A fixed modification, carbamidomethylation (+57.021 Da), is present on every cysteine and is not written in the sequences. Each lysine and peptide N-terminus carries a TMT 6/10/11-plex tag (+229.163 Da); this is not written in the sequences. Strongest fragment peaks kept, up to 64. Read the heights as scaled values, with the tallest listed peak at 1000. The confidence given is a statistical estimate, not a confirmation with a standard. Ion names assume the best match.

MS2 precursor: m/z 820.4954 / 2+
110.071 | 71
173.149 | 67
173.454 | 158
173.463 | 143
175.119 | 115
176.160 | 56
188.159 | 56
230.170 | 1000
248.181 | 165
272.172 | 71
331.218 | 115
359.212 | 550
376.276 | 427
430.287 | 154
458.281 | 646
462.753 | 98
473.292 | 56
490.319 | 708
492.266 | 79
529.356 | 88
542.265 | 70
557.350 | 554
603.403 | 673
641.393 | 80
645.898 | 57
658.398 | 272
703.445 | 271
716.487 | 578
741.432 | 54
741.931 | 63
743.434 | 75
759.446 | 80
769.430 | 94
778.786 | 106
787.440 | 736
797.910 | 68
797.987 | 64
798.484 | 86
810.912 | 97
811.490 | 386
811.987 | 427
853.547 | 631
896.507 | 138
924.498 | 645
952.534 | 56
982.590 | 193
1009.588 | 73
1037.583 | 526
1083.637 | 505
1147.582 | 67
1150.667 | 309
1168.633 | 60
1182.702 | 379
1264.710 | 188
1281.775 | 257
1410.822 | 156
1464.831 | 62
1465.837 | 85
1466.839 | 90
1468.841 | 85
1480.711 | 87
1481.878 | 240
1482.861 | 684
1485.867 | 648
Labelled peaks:
230.170  intact tag
787.440  b5
490.319  y2
603.403  y3
458.281  b2
924.498  b6
853.547  y5
716.487  y4
557.350  b3
359.212  b1
1037.583  b7
1083.637  y7
376.276  y1
811.987  precursor-NH3^2
811.490  precursor-H2O^2
1182.702  y8
1150.667  b8
658.398  b4
1281.775  y9
982.590  y6
1264.710  b9
430.287  a2
896.507  a6
331.218  a1
462.753  b6^2
769.430  b5-H2O
529.356  a3
641.393  y9^2
759.446  a5
1009.588  a7
110.071  H immonium
473.292  y2-NH3
Interpretation: EVVTEHLINK 99%
Modifications: only the fixed ones | Error: +3.2 ppm | Explained intensity: 73% | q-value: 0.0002 | Species: Homo sapiens | Neutral mass: 1638.976 Da | Residues the ladder does not order: none

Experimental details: The sample comes from Homo sapiens. Sample details: material: sperm from semen; clinical group: normal. Digestion of the proteins employed trypsin. Instrument = Orbitrap Fusion; fragmentation = HCD.